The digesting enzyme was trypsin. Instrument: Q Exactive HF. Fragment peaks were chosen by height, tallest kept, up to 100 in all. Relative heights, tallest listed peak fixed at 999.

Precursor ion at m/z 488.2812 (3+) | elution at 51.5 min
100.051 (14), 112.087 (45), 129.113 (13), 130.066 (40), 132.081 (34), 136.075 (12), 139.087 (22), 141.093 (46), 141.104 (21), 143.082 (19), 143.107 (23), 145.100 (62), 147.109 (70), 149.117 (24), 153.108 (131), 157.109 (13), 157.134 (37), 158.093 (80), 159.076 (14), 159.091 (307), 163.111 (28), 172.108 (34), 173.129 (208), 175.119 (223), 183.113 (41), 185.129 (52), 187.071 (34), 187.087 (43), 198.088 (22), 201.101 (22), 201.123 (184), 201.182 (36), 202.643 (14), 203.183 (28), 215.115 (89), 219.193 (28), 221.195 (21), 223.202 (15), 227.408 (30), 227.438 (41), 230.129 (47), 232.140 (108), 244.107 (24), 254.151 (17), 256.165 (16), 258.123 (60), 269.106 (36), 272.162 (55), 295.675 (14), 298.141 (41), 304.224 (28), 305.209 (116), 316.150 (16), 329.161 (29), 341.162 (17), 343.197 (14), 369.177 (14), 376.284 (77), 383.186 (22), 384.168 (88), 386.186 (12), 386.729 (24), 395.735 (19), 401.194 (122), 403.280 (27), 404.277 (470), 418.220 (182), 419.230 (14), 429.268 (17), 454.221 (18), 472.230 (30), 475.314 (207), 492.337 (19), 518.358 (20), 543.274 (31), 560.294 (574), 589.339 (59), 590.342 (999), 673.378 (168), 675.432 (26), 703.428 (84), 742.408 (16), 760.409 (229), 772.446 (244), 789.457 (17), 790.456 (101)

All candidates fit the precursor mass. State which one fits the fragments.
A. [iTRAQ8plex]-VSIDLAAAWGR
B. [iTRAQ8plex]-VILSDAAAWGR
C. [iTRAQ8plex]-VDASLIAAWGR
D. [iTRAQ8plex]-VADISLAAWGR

Option D: [iTRAQ8plex]-VADISLAAWGR. Matched b and y ions: 5 for A, 5 for B, 8 for C and 11 for D.

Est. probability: 0.99
Explained peaks: 590.342 = b3 | 560.294 = y5 | 404.277 = b1 | 159.091 = immonium W | 772.446 = b5-H2O | 760.409 = y7 | 175.119 = y1 | 173.129 = int. IS-CO | 475.314 = b2 | 201.123 = int. IS | 418.220 = y3 | 673.378 = y6 | 401.194 = y3-NH3 | 232.140 = y2 | 790.456 = b5 | 215.115 = y2-NH3 | 703.428 = b4 | 158.093 = y1-NH3 | 376.284 = a1 | 258.123 = int. AW | 272.162 = int. SLA | 185.129 = int. LA | 230.129 = int. AW-CO | 112.087 = immonium R-NH3 | 183.113 = int. IS-H2O | 298.141 = int. DIS-H2O | 157.134 = int. LA-CO | 187.071 = int. AD | 472.230 = y4-NH3 | 329.161 = int. AAW | 675.432 = a4 | 244.107 = int. WG | 201.101 = y3-NH3^2+ | 143.082 = int. AA | 254.151 = int. SLA-H2O | 316.150 = int. DIS | 256.165 = int. LAA | 343.197 = int. SLAA | 159.076 = int. AD-CO | 157.109 = y1-H2O | 129.113 = immonium R